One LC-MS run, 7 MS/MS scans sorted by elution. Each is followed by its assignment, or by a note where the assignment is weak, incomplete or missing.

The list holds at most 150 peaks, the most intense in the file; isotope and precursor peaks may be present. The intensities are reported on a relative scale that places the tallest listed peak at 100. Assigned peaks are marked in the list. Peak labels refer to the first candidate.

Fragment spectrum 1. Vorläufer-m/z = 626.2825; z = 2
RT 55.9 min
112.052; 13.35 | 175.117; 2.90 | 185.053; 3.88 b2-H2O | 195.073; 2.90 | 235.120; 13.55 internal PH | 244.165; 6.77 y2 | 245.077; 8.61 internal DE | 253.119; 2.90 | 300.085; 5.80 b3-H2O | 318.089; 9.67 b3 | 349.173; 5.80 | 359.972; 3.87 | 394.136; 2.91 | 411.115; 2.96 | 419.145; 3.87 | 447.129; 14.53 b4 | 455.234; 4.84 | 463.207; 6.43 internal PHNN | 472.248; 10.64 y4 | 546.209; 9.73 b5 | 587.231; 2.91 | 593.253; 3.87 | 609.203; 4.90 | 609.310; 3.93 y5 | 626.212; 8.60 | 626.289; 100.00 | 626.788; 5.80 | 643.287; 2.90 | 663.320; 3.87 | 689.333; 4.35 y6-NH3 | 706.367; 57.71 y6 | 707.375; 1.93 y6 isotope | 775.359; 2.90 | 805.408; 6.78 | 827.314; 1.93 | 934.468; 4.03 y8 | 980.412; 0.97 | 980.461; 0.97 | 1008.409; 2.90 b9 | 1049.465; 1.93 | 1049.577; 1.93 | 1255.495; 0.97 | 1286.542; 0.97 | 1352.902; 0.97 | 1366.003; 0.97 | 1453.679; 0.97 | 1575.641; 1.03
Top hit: DSDEVPHNNPK
Reliability: 0.99
Mods: none
Calculated mass: 1250.5527 Da

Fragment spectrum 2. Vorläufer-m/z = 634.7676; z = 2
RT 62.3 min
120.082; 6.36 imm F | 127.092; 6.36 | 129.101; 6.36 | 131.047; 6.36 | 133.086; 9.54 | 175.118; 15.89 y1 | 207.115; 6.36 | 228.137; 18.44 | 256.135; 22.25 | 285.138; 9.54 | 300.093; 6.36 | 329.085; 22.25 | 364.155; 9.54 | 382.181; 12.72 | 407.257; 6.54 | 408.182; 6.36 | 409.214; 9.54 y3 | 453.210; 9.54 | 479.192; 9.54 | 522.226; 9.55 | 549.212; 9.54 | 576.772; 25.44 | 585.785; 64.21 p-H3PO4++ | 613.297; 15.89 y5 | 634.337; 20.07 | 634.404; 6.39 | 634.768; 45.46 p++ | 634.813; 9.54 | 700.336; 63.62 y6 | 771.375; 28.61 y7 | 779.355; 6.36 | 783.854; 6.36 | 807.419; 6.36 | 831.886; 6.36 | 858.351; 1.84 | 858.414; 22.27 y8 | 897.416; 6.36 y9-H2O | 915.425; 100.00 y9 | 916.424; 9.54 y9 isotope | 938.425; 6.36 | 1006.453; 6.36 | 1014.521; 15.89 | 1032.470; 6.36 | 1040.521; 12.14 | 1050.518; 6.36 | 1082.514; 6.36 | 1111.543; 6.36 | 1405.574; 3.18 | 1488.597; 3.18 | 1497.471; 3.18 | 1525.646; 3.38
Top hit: SS(+79.97)VGSASGFSFR
Reliability: 0.55
Could also be: S(+79.97)SVGSASGFSFR - 0.45
The fragments leave the site open.

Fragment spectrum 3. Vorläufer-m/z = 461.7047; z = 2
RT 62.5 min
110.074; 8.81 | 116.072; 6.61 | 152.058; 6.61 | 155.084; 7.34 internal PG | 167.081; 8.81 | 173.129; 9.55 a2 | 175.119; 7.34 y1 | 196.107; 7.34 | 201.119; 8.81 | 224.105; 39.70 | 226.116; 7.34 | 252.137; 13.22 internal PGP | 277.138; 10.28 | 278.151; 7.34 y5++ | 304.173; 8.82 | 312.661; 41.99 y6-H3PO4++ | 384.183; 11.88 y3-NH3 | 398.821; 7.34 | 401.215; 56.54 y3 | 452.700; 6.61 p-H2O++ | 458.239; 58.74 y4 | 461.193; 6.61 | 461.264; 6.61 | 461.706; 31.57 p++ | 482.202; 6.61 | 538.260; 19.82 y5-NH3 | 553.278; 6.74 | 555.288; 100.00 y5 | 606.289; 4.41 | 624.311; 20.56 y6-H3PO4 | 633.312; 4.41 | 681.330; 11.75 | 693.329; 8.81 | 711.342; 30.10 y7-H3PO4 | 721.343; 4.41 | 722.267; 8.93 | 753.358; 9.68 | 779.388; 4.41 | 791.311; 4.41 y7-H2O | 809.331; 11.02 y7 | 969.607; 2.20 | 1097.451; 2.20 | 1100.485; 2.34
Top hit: LSS(+79.97)PGPER
Reliability: 0.98
Mods: phosphorylation on S3
Calculated mass: 921.3957 Da

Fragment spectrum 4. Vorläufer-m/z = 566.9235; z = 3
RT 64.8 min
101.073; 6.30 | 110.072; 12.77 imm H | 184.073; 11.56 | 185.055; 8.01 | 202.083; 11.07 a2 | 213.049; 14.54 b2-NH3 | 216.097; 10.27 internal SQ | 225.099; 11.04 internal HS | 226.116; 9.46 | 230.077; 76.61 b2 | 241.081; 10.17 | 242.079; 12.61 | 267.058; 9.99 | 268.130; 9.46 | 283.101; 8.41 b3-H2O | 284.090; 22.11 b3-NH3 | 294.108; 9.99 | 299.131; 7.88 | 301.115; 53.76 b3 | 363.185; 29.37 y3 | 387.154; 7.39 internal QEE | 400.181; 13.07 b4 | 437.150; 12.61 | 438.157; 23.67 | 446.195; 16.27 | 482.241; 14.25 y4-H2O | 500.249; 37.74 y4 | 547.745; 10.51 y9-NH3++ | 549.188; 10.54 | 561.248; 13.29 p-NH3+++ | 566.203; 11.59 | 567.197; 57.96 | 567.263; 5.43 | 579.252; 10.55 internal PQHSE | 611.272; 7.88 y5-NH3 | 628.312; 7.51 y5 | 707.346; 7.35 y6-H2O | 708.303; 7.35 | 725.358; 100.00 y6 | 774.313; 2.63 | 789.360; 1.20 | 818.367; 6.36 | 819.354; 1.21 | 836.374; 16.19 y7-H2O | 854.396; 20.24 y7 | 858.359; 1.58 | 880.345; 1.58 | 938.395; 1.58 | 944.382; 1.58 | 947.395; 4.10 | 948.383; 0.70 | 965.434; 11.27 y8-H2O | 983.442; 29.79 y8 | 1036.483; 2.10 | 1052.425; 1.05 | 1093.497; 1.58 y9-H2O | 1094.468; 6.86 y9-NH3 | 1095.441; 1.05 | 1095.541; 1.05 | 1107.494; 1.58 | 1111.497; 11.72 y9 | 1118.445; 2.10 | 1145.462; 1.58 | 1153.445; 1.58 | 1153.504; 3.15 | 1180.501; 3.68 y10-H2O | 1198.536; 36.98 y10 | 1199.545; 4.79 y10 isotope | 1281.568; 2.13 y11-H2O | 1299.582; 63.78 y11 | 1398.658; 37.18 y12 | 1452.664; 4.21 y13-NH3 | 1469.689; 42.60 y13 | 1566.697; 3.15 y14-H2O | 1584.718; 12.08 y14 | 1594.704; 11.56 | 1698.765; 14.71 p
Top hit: NDAVTSQEEPQHSEK
Reliability: 0.99
Mods: none
Calculated mass: 1697.7493 Da

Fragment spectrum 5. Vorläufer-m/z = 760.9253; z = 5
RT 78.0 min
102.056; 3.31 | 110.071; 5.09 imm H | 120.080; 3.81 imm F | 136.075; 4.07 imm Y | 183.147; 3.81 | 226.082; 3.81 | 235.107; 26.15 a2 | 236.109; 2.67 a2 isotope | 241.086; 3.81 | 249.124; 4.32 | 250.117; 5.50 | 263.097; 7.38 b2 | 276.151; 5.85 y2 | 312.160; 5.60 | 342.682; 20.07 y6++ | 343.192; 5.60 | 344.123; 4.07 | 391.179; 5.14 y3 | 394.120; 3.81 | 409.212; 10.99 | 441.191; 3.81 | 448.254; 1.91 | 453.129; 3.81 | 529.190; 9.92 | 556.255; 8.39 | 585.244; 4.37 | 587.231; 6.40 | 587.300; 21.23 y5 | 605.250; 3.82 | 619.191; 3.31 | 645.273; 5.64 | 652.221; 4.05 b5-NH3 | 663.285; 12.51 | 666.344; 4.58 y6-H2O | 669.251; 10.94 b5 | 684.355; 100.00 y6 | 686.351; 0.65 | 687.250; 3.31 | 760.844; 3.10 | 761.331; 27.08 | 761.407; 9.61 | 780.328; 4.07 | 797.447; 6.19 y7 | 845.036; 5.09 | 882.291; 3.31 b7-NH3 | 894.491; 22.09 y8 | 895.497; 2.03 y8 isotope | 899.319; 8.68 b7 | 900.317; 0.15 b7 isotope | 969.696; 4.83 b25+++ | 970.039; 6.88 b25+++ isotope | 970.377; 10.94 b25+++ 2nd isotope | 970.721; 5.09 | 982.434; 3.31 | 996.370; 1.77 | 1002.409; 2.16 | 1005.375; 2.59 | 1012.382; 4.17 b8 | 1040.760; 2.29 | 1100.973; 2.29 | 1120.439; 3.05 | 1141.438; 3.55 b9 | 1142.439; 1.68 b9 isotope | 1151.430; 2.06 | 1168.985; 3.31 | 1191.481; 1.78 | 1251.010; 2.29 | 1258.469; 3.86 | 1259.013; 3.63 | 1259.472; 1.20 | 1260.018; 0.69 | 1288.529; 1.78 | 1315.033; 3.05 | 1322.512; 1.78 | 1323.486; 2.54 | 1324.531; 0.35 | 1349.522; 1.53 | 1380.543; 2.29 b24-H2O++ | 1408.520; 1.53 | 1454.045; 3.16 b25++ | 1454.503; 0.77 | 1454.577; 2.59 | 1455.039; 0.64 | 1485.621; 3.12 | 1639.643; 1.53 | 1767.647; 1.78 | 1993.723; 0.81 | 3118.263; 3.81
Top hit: DFENYDDLEQGGGEFHHGDHGYEEEPLPPVDEK
Reliability: 0.90
Mods: none
Calculated mass: 3799.5823 Da
Source protein: Protein disulfide isomerase-like 1-3 (PDIL1-3, Q8VX13)
Species: Arabidopsis thaliana

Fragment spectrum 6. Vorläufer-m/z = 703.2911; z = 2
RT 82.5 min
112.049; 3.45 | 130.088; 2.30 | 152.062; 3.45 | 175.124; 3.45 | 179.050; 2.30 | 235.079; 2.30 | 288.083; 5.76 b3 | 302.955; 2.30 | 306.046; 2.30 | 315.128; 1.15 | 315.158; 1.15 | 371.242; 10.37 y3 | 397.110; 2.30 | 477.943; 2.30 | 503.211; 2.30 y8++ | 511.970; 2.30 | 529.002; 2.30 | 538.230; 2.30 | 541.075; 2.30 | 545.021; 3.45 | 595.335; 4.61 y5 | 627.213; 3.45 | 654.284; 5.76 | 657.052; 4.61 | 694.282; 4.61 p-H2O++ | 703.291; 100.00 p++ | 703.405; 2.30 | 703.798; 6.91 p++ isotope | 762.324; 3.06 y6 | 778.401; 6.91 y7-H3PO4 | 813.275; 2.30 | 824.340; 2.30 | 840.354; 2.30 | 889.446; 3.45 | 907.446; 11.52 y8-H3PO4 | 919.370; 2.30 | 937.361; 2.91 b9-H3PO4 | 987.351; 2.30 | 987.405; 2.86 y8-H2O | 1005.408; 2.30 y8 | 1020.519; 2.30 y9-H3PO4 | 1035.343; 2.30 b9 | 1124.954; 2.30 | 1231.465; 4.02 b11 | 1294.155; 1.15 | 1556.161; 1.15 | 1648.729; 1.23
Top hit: GDDLENS(+79.97)HSPVR
Reliability: 0.80
Could also be: GDDLENSHS(+79.97)PVR - 0.15
The fragments leave the site open.

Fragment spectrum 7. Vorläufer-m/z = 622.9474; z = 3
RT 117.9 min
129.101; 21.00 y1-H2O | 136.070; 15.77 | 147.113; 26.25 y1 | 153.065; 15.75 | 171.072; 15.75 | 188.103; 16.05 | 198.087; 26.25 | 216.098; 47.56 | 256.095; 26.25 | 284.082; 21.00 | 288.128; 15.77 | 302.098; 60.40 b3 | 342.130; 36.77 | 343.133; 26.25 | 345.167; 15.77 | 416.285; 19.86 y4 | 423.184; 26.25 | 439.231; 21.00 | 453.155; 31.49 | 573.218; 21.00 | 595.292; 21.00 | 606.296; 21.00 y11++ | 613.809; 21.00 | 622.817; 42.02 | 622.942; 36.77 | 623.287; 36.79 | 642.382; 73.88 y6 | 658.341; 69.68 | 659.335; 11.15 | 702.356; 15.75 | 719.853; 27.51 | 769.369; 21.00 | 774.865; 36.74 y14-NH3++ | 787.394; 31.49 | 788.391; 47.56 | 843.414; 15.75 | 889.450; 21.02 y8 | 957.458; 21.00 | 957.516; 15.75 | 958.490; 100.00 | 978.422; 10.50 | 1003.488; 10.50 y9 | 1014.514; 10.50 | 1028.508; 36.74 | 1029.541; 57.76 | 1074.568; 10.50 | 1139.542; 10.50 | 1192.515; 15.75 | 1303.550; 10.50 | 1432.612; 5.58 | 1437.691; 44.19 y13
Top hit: DGEQPEHANC(+57.02)SPEGLVK
Reliability: 0.99
Mods: carbamidomethylation on C10
Calculated mass: 1865.8214 Da

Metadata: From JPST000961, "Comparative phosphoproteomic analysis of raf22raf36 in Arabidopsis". Organism(s): Arabidopsis thaliana. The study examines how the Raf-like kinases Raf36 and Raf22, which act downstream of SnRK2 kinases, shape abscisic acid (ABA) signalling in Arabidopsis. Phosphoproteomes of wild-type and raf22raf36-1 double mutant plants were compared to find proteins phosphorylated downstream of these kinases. Phosphopeptide-enriched protein digests from Arabidopsis plants analysed by LC-MS/MS on a TripleTOF 5600. Proteins were proteolysed with trypsin. Acquisition instrument: TripleTOF 5600.